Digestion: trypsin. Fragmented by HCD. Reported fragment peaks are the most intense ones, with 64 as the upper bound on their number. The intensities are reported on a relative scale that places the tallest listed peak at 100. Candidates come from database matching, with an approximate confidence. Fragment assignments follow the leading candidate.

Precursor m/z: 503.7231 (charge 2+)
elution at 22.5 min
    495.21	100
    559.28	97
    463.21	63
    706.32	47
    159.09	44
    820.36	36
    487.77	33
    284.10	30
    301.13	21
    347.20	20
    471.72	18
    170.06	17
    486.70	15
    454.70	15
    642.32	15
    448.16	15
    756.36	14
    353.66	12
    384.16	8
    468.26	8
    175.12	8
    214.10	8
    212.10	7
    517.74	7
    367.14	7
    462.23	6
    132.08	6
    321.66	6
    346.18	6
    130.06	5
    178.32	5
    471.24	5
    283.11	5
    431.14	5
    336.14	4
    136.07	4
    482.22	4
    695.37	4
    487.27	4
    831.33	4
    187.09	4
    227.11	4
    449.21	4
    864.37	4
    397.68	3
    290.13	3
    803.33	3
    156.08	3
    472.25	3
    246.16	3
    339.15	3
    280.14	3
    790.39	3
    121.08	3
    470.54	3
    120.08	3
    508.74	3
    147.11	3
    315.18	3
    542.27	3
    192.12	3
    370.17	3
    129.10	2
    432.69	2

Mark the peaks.
175.12	y1+ +R
246.16	y2+ +A
347.20	y3+ +T
462.23	y4+ +D
559.28	y5+ +P
280.14	y5++
706.32	y6+ +M[+15.9949]
353.66	y6++
820.36	y7+ +N
301.13	b2+ +WN
448.16	b3+ +M[+15.9949]
642.32	y6-CH4SO+
321.66	y6-CH4SO++
756.36	y7-CH4SO+
803.33	y7-NH3+
284.10	b2-NH3+
384.16	b3-CH4SO+
431.14	b3-NH3+
471.72	parent-CH4SO++
495.21	parent-NH3++
159.09	imm(W)

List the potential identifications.
WNM[+15.9949]PDTAR (0.99)

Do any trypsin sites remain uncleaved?
None.

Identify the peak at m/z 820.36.
It is y7+ at m/z 820.36: the last 7 residues (NMPDTAR), charge 1+.

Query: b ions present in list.
b2 and b3.